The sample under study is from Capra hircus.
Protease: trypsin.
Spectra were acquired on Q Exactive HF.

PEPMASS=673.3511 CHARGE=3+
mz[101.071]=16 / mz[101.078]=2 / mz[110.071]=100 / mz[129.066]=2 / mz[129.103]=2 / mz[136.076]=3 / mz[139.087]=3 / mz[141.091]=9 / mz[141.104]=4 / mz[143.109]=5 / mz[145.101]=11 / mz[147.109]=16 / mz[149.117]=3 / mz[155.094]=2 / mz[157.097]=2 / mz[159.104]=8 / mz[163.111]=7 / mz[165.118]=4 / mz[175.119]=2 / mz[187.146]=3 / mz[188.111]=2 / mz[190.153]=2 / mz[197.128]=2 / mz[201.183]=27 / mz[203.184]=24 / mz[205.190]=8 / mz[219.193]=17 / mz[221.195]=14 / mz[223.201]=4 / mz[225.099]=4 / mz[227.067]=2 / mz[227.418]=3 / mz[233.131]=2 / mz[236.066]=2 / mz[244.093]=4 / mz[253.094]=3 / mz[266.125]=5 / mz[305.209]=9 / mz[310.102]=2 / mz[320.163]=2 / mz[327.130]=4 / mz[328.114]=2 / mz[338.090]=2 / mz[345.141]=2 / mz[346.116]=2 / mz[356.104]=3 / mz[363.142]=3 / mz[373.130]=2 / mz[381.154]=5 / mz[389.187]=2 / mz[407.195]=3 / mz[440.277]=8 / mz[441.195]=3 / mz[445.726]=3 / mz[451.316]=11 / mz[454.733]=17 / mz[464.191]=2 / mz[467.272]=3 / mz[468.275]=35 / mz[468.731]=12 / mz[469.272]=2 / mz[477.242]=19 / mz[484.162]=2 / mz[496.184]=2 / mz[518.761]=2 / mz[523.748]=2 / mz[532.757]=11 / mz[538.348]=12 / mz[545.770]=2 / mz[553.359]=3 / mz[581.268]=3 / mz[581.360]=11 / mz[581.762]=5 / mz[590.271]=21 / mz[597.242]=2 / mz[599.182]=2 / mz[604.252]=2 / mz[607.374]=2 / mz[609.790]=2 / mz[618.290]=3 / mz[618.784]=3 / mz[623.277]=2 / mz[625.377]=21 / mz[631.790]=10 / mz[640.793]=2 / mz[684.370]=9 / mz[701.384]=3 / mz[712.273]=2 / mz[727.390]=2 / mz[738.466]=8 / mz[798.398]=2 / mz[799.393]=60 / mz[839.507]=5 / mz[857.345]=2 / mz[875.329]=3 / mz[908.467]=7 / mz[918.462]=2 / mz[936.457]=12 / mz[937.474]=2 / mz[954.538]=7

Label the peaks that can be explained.
451.316  y(1) +K(+304.21)
538.348  y(2) +S
625.377  y(3) +S
738.466  y(4) +L
839.507  y(5) +T
954.538  y(6) +D
468.275  b(1) +(+304.21)-Y
581.360  b(2) +I
684.370  b(3) +C
799.393  b(4) +D
936.457  b(5) +H
468.731  b(5)++
532.757  b(6)++ +Q
590.271  b(7)++ +D
640.793  b(8)++ +T
607.374  y(3)-H2O
523.748  b(6)-H2O++
581.268  b(7)-H2O++
581.762  b(7)-NH3++
631.790  b(8)-H2O++
440.277  a(1)
553.359  a(2)
225.099  internal DH-CO
244.093  internal QD
253.094  internal DH
266.125  internal HQ
327.130  internal QDT-H2O
345.141  internal QDT
356.104  internal CDH
484.162  internal CDHQ
101.071  immonium Q
110.071  immonium H
136.076  immonium Y
305.209  whole tag

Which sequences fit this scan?
#1 (+304.21)-YICDHQDTLSSK(+304.21) (0.99)

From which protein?
Albumin (B3VHM9), residues 262 to 273 (shared; other genes: 1).